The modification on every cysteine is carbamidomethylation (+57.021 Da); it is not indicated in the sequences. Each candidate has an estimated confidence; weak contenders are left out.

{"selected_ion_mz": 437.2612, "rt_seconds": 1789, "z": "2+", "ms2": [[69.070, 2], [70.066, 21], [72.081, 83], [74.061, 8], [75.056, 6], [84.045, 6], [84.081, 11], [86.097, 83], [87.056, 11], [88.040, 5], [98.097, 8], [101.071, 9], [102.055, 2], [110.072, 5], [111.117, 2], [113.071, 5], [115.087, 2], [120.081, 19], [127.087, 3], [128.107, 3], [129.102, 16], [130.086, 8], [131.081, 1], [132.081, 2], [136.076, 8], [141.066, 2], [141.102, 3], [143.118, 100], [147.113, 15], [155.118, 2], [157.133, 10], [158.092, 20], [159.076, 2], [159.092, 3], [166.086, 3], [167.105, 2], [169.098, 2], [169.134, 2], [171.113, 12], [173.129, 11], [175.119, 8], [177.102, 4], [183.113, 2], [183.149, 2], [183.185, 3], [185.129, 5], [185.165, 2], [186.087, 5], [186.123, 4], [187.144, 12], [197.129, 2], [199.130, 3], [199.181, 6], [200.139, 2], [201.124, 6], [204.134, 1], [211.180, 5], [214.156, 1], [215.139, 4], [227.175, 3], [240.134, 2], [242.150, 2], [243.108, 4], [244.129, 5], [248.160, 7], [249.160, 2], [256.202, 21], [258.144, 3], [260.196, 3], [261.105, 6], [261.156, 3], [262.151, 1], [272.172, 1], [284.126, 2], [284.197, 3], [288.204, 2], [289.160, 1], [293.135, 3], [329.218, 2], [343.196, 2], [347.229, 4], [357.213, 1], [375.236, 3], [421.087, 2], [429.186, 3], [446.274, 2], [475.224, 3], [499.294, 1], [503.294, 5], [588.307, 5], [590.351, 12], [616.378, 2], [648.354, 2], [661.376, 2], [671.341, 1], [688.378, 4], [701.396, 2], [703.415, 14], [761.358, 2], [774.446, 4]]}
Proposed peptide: VASLQLSR, probable, 90%
PTMs: none
Precursor error: -0.1 ppm
Cleavages seen: 7 of 7
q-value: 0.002
Neutral mass: 872.508 Da
Order not shown by the fragments: none
Interpreted peaks: a2 = 143.118, L/I immonium = 86.097, V immonium = 72.081, y1-NH3 = 158.092, y6 = 703.415, b2 = 171.113, int. SL-CO = 173.129, Q immonium = 101.071, y1 = 175.119, Q-NH3 immonium = 84.045, int. SL = 201.124, y4 = 503.294, y7 = 774.446, b3 = 258.144, y3 = 375.236, b3-H2O = 240.134, int. SL-H2O = 183.113, int. AS = 159.076, int. AS-H2O = 141.066, int. LQ = 242.150, y5 = 616.378, y2 = 262.151, int. AS-CO = 131.081, int. LQ-CO = 214.156

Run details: Sample conditions: material: lung. The proteins underwent trypsin digestion. Fragmentation | HCD.